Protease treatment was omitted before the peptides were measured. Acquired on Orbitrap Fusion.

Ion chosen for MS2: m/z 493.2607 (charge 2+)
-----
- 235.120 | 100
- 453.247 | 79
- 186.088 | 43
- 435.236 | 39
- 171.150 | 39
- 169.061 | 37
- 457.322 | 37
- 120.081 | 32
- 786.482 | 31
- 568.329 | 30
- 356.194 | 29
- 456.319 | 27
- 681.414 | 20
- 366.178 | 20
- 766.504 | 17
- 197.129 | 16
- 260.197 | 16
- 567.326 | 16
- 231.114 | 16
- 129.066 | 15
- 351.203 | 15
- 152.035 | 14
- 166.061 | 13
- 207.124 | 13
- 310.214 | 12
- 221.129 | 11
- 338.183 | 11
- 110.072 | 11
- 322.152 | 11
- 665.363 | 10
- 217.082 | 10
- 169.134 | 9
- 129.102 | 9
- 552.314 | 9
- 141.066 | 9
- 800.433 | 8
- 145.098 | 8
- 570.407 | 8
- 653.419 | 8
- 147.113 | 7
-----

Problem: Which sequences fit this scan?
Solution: GQFTVPHSL [0.99]

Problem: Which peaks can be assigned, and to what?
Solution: 453.247 = y4, 186.088 = b2, 435.236 = y4-H2O, 169.061 = b2-NH3, 120.081 = imm. F, 356.194 = y3, 338.183 = y3-H2O, 110.072 = imm. H, 322.152 = internal-PHS, 552.314 = y5, 800.433 = y7

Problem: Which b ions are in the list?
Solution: b2.

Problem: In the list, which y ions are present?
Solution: y3, y4, y5 and y7.

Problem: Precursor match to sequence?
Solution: m/z (calc) = 493.2587; error = +4.0 ppm.

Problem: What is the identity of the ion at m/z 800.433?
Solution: m/z 800.433 is due to y7, that is, the last 7 residues (FTVPHSL), charge 1+.